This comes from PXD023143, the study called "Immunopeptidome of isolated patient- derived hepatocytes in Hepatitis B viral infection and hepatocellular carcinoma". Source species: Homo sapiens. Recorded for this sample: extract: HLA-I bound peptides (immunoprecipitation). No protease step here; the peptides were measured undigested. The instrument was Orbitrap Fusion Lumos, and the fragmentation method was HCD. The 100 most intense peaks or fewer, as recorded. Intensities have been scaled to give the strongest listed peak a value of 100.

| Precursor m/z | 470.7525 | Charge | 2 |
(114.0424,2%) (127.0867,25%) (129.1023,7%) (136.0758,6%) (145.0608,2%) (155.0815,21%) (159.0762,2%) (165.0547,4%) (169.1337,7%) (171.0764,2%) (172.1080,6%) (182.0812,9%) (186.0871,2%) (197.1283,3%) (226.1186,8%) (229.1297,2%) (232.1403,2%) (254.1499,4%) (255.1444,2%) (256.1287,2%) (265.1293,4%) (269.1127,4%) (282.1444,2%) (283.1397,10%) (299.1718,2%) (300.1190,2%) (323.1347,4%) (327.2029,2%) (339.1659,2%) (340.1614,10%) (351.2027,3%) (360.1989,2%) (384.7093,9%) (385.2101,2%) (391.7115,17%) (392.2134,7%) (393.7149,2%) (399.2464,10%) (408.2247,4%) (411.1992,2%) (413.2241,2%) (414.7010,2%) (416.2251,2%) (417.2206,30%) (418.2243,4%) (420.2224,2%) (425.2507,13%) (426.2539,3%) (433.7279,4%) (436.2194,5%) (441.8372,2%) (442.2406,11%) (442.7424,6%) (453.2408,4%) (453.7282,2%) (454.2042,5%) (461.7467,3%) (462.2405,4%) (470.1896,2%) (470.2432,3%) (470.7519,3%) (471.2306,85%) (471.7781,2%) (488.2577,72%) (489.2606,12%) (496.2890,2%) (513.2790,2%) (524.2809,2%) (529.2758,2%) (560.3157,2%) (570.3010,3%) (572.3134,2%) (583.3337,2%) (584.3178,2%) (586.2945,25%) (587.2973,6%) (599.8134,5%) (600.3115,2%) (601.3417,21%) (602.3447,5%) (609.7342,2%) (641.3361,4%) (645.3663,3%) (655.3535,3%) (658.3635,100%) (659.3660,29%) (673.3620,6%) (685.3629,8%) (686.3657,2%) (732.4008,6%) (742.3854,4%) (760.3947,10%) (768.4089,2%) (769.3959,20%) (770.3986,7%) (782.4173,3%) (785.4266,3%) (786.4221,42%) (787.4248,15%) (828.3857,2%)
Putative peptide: GPQGIAGQRG
Est. probability: 90%
Competing matches: GPQGLAGQRG, probability 10%
Formula: C38H65N15O13
Precursor mass error: +1.9 ppm
Explained intensity: 61%
Bond coverage: 8 of 9
Residues the ladder does not order: R9-G10
Fragment assignments, assuming the first:
y2: 232.1403
y3: 360.1989
y4: 417.2206
y5: 488.2577
y6: 601.3417
y7: 658.3635
y8: 786.4221
y8^2: 393.7149
y9^2: 442.2406
b2: 155.0815
b3: 283.1397
b4: 340.1614
b5: 453.2408
b6: 524.2809
y6-NH3: 584.3178
y7-NH3: 641.3361
y8-NH3: 769.3959
y9-NH3^2: 433.7279
b3-H2O: 265.1293
b4-NH3: 323.1347
b5-NH3: 436.2194
a2: 127.0867
a3: 255.1444
a5: 425.2507
a6: 496.2890
prec-H2O^2: 461.7467
prec-NH3^2: 462.2405
prec^2: 470.7519
internal QG: 186.0871
internal PQ: 226.1186
internal QGI: 299.1718
internal AGQR: 413.2241
y4+i: 418.2243
a5+i: 426.2539
y9^2+i: 442.7424
y5+i: 489.2606
y6+i: 602.3447
y7+i: 659.3660
y8-NH3+i: 770.3986
y8+i: 787.4248
Probably mixed in: ITRGGSTSY, 2+, precursor 471.24. Ions: y1 182.0812, y2 269.1127, b6 572.3134, b7 673.3620, b8 760.3947, y8 828.3857